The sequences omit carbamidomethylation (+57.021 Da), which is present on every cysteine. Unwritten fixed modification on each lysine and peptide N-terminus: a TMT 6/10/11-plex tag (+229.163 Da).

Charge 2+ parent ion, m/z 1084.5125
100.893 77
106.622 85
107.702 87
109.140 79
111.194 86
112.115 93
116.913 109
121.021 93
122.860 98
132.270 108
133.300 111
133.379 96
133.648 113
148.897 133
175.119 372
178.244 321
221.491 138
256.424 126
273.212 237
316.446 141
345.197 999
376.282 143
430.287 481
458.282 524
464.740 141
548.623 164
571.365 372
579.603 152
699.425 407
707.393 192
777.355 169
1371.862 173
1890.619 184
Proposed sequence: DILQSCQTSEECELAR, 90%
Modified residues: only the fixed ones
Error: +0.7 ppm
Intensity explained: 49%
Ion assignments: y1 175.119; y6 777.355; b1 345.197; b2 458.282; b3 571.365; b4 699.425; a2 430.287

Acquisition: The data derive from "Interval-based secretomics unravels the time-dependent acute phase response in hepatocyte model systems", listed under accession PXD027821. Sample source (organism): Homo sapiens. Sample details: material: secretome (cell culture supernatant). enzyme=trypsin. Instrument = Q Exactive.